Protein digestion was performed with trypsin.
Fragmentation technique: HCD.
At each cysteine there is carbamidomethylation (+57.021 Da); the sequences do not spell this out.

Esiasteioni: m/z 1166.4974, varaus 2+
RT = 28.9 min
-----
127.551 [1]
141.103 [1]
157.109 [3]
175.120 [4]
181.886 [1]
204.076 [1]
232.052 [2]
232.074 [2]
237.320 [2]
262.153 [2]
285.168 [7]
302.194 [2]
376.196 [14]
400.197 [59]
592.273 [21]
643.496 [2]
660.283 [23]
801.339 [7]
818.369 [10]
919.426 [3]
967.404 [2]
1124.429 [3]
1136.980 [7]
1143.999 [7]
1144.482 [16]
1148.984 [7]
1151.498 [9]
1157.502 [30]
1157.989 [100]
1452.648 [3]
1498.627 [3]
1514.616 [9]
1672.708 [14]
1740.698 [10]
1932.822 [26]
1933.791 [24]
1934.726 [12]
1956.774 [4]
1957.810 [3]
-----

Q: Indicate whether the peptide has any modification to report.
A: Negative.

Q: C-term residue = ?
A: That is arginine (R).

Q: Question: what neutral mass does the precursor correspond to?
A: Mass (neutral) 2330.980 Da, computed as (m/z − 1.00728) × 2.

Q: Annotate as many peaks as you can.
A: [(1157.99, "precursor-NH3++"), (400.20, "b3+"), (1157.50, "precursor-H2O++"), (1932.82, "y18+"), (660.28, "b5+"), (592.27, "y5+"), (376.20, "y3+"), (1672.71, "y16+"), (1740.70, "b16+"), (818.37, "y7+"), (1514.62, "b14+"), (285.17, "b2+"), (801.34, "y7-NH3+"), (1956.77, "b18+"), (175.12, "y1+"), (157.11, "y1-H2O+"), (919.43, "y8+"), (1452.65, "y14+"), (1124.43, "b10-NH3+"), (967.40, "b8+"), (262.15, "y2+")]

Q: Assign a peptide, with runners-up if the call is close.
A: RQDMEGYSSSGSQTPESENSR
P(correct): 99%